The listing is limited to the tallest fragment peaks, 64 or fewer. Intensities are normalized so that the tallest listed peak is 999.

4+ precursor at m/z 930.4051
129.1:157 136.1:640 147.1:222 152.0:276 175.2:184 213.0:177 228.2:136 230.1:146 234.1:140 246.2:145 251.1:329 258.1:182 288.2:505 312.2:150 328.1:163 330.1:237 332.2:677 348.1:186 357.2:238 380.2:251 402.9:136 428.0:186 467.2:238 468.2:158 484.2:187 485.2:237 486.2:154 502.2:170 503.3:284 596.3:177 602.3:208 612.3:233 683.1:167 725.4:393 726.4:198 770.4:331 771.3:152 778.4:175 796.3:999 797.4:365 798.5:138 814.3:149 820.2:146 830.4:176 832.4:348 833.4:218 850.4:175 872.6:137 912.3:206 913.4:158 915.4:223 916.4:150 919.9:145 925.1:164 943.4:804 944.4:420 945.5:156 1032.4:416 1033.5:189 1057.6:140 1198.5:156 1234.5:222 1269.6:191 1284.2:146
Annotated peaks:
y_1 +K: 147.1
y_2 +V: 246.2
y_4 +QE: 503.3
y_5 +V: 602.3
y_11: 1269.6
b_2 +LH: 251.1
b_3 +E: 380.2
b_4 +S: 467.2
b_5 +E: 596.3
b_6 +E: 725.4
b_7 +A: 796.3
b_8 +F: 943.4
b_16++: 925.1
y_1-H2O: 129.1
y_2-H2O: 228.2
y_3-H2O: 357.2
y_17-H3PO4++: 1032.4
y_21-H3PO4++: 1234.5
b_7-H2O: 778.4
a_8: 915.4
b_4++ or b_2-NH3: 234.1
imm. Y: 136.1
b_6 isotope: 726.4
b_7 isotope: 797.4
b_8 isotope: 944.4
Leading candidate: LHESEEAFIPDDSSQYRT(+79.97)PS(+79.97)PGEQQQVQEVK, weak, 45%; else LHESEEAFIPDDS(+79.97)SQYRTPS(+79.97)PGEQQQVQEVK, very weak, 15%; else LHESEEAFIPDDSS(+79.97)QYRTPS(+79.97)PGEQQQVQEVK, very weak, 10%; else LHESEEAFIPDDS(+79.97)SQYRT(+79.97)PSPGEQQQVQEVK, very weak, 10%
Too few site-determining ions to place the modification firmly.
Protein: Small membrane A-kinase anchor protein (Q9CPS8); Location: 21-51; Species: Mus musculus; Observed mass: 3717.591 Da

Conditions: The sample originates from Mus musculus. Instrument | Orbitrap Fusion Lumos. MS2 resolution: low (0.5 m/z tolerance).